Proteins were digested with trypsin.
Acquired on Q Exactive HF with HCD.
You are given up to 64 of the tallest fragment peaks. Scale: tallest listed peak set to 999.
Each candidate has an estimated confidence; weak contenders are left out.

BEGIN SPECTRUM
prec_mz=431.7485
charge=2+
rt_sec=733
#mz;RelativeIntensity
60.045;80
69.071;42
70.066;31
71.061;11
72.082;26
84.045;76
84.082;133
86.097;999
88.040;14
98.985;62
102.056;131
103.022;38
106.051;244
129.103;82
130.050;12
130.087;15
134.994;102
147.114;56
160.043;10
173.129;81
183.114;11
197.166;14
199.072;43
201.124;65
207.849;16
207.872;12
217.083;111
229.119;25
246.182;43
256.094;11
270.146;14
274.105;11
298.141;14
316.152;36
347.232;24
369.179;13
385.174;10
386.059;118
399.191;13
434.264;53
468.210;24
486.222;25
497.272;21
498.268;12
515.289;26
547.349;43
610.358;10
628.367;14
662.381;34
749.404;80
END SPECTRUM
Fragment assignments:
| m/z | ion |
|---|---|
| 86.097 | imm. L/I |
| 84.082 | imm. K-NH3 |
| 129.103 | y1-H2O |
| 173.129 | a2 |
| 60.045 | imm. S |
| 749.404 | y7 |
| 201.124 | b2 |
| 147.114 | y1 |
| 434.264 | y4 |
| 547.349 | y5 |
| 246.182 | y2 |
| 316.152 | b3 |
| 662.381 | y6 |
| 72.082 | imm. V |
| 229.119 | int DI |
| 347.232 | y3 |
| 130.087 | y1-NH3 |
| 298.141 | b3-H2O |
| 88.040 | imm. D |
| 183.114 | b2-H2O |
Putative IDs:
#1 ISDISTVK (prob. 99%)
Elemental formula: C37H67N9O14
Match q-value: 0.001
Measured neutral mass: 861.482 Da